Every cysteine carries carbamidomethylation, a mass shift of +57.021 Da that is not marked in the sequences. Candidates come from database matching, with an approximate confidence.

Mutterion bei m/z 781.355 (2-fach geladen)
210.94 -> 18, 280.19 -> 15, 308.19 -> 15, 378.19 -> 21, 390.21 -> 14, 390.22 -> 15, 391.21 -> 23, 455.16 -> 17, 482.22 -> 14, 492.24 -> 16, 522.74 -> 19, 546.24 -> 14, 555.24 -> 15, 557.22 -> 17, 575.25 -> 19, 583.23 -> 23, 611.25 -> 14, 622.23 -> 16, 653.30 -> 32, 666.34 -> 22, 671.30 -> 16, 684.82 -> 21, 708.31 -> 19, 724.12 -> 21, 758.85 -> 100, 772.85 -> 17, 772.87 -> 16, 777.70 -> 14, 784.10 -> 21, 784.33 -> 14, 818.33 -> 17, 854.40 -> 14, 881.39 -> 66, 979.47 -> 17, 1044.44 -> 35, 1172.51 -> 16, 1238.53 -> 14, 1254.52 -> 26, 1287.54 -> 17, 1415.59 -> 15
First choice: unknown
Measured neutral mass: 1560.695 Da

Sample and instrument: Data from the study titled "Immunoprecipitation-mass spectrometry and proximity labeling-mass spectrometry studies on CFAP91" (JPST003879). Material from Mus musculus was analysed. Recorded for this sample: method: nanoLC-MS/MS, timsTOF Pro. Enzyme: trypsin.